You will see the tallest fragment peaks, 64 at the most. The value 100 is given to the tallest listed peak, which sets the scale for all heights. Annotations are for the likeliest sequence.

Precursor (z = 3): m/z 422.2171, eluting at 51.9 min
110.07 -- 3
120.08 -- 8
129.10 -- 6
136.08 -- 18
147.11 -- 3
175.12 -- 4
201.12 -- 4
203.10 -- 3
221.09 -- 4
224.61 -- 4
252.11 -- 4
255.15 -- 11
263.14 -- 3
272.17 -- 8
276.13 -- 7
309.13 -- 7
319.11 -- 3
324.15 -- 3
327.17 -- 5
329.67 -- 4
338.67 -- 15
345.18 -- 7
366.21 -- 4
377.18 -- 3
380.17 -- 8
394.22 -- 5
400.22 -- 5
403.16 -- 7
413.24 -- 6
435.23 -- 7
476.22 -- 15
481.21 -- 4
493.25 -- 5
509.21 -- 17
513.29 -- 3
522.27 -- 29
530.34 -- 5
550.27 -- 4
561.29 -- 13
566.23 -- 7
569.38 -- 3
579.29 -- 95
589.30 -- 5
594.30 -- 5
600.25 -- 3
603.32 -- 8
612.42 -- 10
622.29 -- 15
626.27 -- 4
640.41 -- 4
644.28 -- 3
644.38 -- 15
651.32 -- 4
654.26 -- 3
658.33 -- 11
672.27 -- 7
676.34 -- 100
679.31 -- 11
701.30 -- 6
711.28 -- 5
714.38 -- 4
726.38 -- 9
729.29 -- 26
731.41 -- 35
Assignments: y1 = 175.12, y2 = 272.17, y3 = 435.23, y4 = 522.27, y5 = 579.29, y6 = 676.34, y6(2+) = 338.67, b3 = 345.18, b4 = 476.22, b5 = 589.30, y2-NH3 = 255.15, y6-H2O = 658.33, y6-H2O(2+) = 329.67, b3-H2O = 327.17, Imm-Y = 136.08
Likeliest peptide: TKDMLPGSYPR
How sure: 99%
Modified residues: none; Chemical formula: C55H89N15O17S; Monoisotopic mass: 1263.6282 Da; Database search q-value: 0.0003; Order not fixed by the main ion series: T1-D3

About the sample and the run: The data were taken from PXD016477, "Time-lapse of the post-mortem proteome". Species: Mus musculus. Experimental condition: strain: CBB6F1; material: mandible (dentary); genotype: wild type; treatment: post-mortem at 21 °C; time: 24 h post-mortem. Digest: trypsin. The mass spectrometer used for acquisition was Q Exactive.